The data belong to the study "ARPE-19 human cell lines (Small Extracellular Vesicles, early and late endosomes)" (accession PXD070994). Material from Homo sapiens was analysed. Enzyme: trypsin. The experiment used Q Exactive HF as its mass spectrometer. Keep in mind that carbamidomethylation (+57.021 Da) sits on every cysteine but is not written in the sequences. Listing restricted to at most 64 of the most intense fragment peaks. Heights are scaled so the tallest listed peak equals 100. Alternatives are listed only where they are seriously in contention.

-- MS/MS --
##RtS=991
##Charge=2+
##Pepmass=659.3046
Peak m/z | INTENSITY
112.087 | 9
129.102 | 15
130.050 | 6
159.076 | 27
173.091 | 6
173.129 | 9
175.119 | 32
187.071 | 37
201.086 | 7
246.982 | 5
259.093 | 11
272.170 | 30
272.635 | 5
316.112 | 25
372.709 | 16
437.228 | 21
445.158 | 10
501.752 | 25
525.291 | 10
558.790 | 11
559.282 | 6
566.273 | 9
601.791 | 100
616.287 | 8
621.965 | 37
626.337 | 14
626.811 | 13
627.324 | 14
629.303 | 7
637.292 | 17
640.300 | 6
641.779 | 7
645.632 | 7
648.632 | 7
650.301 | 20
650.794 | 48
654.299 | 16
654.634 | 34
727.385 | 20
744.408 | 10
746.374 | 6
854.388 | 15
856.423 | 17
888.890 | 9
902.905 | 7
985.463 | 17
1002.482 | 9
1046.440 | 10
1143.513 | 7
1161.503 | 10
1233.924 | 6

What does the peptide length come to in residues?
Peptide length = 11 residues.

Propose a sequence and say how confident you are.
DAEEETTNRPR (99%)

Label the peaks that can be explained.
y1 at 175.119 | y2 at 272.170 | y6 at 744.408 | y6(2+) at 372.709 | y7(2+) at 437.228 | y8 at 1002.482 | y8(2+) at 501.752 | y9(2+) at 566.273 | y10(2+) at 601.791 | b2 at 187.071 | b3 at 316.112 | b4 at 445.158 | b9 at 1046.440 | y4-NH3 at 525.291 | y5-NH3 at 626.337 | y6-NH3 at 727.385 | y7-NH3 at 856.423 | y8-NH3 at 985.463 | a2 at 159.076 | precursor-H2O(2+) at 650.301 | precursor-NH3(2+) at 650.794 | int(AE-CO) at 173.091 | int(AE) at 201.086 | int(EE) at 259.093 | immonium R-NH3 at 112.087

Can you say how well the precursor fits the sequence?
Theoretical m/z 659.3051; mass error -0.8 ppm.

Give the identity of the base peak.
The annotation at m/z 601.791 is y10(2+), which stands for the last 10 residues (AEEETTNRPR), charge 2+.